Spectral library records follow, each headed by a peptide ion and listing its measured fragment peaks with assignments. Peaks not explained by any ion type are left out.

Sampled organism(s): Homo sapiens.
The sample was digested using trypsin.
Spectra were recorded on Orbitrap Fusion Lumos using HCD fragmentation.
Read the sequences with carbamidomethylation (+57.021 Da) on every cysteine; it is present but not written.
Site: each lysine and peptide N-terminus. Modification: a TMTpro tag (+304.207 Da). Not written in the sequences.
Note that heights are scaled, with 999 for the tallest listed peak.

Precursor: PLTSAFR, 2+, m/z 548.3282
120.081/410 = immonium F
158.092/205 = y1-NH3+
175.119/999 = y1+
305.161/298 = y2-NH3+
305.215/270 = tag ion
322.188/111 = y2+
376.198/89 = y3-NH3+
393.225/105 = y3+
480.257/113 = y4+
487.358/108 = a2+
515.353/377 = b2+
539.324/165 = precursor-H2O++
581.306/156 = y5+
598.390/138 = b3-H2O+
616.401/239 = b3+
685.423/250 = b4-H2O+
694.390/114 = y6+
703.433/397 = b4+
746.475/117 = a5+
756.460/224 = b5-H2O+
774.471/602 = b5+
893.544/71 = a6+
921.539/112 = b6+
Confidence in the match: 0.99

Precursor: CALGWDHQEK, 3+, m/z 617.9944
110.071/623 = immonium H
159.092/198 = immonium W
225.098/105 = DH-CO internal
253.093/105 = DH internal
266.125/99 = HQ internal
305.214/93 = tag ion
345.709/88 = y3-H2O++
423.244/315 = y4++
451.320/471 = y1+
465.245/185 = b1+
480.757/87 = y5++
508.287/45 = a2+
536.282/349 = b2+
562.352/82 = y2-H2O+
572.780/208 = b7++
580.363/668 = y2+
602.307/82 = y7++
611.990/128 = precursor-H2O+++
612.320/172 = precursor-NH3+++
621.371/67 = a3+
636.809/175 = b8++
649.366/383 = b3+
690.410/96 = y3-H2O+
691.395/208 = y3-NH3+
694.368/78 = y9++
701.331/128 = b9++
706.388/464 = b4+
708.421/528 = y3+
845.480/202 = y4+
864.472/137 = a5+
892.467/161 = b5+
960.506/145 = y5+
1007.493/999 = b6+
1116.557/51 = a7+
1144.552/99 = b7+
1203.606/111 = y7+
Confidence in the match: 0.99